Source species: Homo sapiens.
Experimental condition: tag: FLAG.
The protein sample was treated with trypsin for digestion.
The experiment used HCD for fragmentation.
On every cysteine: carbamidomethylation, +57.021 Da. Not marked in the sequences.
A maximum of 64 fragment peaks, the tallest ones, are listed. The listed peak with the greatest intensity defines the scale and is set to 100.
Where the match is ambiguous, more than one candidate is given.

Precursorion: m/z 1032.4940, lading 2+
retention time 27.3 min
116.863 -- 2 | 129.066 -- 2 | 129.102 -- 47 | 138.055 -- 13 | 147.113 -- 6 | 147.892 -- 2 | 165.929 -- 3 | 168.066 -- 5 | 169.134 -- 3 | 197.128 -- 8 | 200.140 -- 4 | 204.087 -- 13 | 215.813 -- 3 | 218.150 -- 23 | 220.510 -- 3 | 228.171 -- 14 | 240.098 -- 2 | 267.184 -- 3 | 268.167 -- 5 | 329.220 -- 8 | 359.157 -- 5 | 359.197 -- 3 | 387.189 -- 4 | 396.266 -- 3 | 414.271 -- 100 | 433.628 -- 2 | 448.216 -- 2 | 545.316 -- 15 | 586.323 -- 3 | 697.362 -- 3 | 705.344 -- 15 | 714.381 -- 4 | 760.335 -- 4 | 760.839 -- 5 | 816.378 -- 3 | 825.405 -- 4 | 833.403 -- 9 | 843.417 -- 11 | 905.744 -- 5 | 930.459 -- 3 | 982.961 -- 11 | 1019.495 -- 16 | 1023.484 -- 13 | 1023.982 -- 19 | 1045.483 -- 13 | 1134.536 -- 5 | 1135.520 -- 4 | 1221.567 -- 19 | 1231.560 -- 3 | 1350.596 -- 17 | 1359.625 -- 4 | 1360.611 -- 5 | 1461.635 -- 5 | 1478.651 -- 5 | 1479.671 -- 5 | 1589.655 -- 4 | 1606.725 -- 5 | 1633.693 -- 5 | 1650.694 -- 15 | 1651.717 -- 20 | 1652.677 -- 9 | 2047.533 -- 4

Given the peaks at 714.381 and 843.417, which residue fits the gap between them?
The gap comes to 129.036. The residue that fits is glutamate (E), residue mass 129.043.

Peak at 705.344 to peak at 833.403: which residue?
The interval measures 128.059 and matches glutamine (Q), residue mass 128.059.

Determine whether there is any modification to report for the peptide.
No, none.

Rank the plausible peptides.
1. VKTEQQESDSVQCMPVAK (99%)

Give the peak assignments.
414.271 y4, 129.102 y1-18, 218.150 y2, 1023.982 p-17^2+, 1221.567 y11, 1350.596 y12, 1019.495 y9, 545.316 y5, 705.344 y6, 1650.694 b14, 228.171 b2, 1023.484 p-18^2+, 1045.483 b9, 843.417 b7, 982.961 y17^2+, 833.403 y7, 329.220 b3, 197.128 internal-PV, 147.113 y1, 1461.635 y13-17, 1633.693 b14-17, 268.167 internal-PVA, 1478.651 y13, 1606.725 y14, 1134.536 y10, 359.157 internal-TEQ, 760.839 b13^2+ 13C, 760.335 b13^2+, 714.381 b6, 200.140 y2-18, 1359.625 b12, 825.405 b7-18, 930.459 b8, 1231.560 b11, 586.323 b5, 816.378 y7-17, 169.134 internal-PV-28, 697.362 b6-17

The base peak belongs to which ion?
Identity of m/z 414.271: y4 - the last 4 residues (PVAK), charge 1+.

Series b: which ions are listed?
b2, b3, b5, b6, b7, b8, b9, b11, b12, b13 and b14.